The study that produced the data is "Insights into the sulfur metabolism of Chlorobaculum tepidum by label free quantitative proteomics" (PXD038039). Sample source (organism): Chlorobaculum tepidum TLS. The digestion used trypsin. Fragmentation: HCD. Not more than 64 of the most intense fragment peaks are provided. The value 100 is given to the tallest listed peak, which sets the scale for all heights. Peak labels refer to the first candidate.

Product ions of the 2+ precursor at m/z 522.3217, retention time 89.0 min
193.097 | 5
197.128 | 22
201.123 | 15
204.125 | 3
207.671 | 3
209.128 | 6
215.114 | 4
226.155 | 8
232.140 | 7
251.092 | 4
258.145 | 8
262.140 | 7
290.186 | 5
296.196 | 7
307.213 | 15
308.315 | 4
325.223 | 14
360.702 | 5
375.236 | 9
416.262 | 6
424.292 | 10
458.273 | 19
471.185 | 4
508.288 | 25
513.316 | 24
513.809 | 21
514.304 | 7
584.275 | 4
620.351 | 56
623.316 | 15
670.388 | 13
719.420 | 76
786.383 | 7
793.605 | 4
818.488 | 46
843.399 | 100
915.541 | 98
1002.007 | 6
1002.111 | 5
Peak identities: 232.14 [y2], 416.26 [y4], 620.35 [y6], 719.42 [y7], 818.49 [y8], 915.54 [y9], 458.27 [y9++], 226.16 [b2], 325.22 [b3], 424.29 [b4], 215.11 [y2-NH3], 209.13 [b2-NH3], 307.21 [b3-H2O], 513.32 [prec-H2O++], 513.81 [prec-NH3++], 197.13 [int PV], 296.20 [int PVV]
First choice: KPVVGFIAGR (firm)
Molecular formula: C49H82N14O11; Monoisotopic mass: 1042.6287 Da; Mass error: +0.1 ppm; Share of listed intensity explained: 63%; Cleavages seen: 6 of 9; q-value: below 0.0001; Taxon: Chlorobaculum tepidum; Measured neutral mass: 1042.629 Da; Residues whose order the peaks leave open: G5-F6, I7-A8, G9-R10
Probably co-isolated: SIGYDYLGR (2+, m/z 522.26): 201.12 [b2], 258.15 [b3], 508.29 [y4], 623.32 [y5], 786.38 [y6], 843.40 [y7]